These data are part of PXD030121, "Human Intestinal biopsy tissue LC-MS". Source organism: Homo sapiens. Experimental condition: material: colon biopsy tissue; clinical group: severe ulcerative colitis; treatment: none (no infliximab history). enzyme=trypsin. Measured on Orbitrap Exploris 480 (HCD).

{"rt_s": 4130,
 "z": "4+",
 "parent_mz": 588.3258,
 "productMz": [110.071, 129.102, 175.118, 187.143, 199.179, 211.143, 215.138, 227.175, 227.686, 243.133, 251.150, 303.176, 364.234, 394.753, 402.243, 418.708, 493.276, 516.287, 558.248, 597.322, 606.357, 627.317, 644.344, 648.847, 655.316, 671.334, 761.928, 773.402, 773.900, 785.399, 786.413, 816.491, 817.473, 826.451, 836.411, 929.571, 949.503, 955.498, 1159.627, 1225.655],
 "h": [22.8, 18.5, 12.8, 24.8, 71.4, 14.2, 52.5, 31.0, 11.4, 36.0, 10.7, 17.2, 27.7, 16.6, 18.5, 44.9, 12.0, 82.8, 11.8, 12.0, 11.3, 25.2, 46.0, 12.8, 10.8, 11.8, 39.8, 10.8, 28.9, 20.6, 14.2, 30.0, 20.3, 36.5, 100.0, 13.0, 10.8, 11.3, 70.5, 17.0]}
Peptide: LITINQQWKPIEELQNVQR (prob. 90%)
Chemical formula: C105H172N30O31 | Bond coverage: 8 of 18 | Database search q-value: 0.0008 | Precursor neutral mass: 2349.274 Da
Ions assigned:
y1: 175.118
y2: 303.176
y3: 402.243
y4: 516.287
y5: 644.344
y10: 1225.655
y15^2: 955.498
b2: 227.175
y5-NH3: 627.317
a2: 199.179
Looks chimeric with: LELLHPIIPEQSTFK/3 at m/z 589.00, with b2 243.133, b5 606.357, b7 816.491, y7 836.411, y10 1159.627